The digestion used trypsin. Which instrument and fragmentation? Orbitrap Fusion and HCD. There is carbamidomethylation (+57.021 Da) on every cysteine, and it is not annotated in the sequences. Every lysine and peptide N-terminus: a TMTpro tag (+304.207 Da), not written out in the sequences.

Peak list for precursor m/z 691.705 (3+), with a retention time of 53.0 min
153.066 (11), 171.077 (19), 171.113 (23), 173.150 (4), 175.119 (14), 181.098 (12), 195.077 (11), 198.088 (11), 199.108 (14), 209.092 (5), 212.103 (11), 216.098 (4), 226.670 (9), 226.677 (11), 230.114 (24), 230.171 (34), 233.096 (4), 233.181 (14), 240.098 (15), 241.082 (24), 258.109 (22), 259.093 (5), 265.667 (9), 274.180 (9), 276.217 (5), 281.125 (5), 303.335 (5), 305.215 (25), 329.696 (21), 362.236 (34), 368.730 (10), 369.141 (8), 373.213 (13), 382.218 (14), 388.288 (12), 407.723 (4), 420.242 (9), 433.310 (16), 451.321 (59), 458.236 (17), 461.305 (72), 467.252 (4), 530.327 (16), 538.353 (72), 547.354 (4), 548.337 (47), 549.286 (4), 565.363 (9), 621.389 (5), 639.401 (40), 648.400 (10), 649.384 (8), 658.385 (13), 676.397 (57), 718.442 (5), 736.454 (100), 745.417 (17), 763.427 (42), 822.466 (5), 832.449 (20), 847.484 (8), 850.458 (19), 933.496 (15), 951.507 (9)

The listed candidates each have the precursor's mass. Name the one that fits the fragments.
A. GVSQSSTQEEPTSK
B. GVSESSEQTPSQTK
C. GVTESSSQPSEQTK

Which one? A, GVSQSSTQEEPTSK.

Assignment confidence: very strong
Fragment assignments: {"171.113": "internal PT-CO", "181.098": "internal PT-H2O", "198.088": "internal SQ-H2O", "199.108": "internal PT", "212.103": "internal TQ-H2O", "216.098": "internal SQ", "230.114": "internal TQ", "240.098": "internal QE-H2O", "241.082": "internal EE-H2O", "258.109": "internal QE", "259.093": "internal EE", "305.215": "cleaved tag", "362.236": "b1", "368.730": "y4 2+", "433.310": "a2", "451.321": "y1", "461.305": "b2", "530.327": "b3-H2O", "538.353": "y2", "548.337": "b3", "621.389": "y3-H2O", "639.401": "y3", "648.400": "a4", "658.385": "b4-H2O", "676.397": "b4", "718.442": "y4-H2O", "736.454": "y4", "745.417": "b5-H2O", "763.427": "b5", "822.466": "a6", "832.449": "b6-H2O", "847.484": "y5-H2O", "850.458": "b6", "933.496": "b7-H2O", "951.507": "b7"}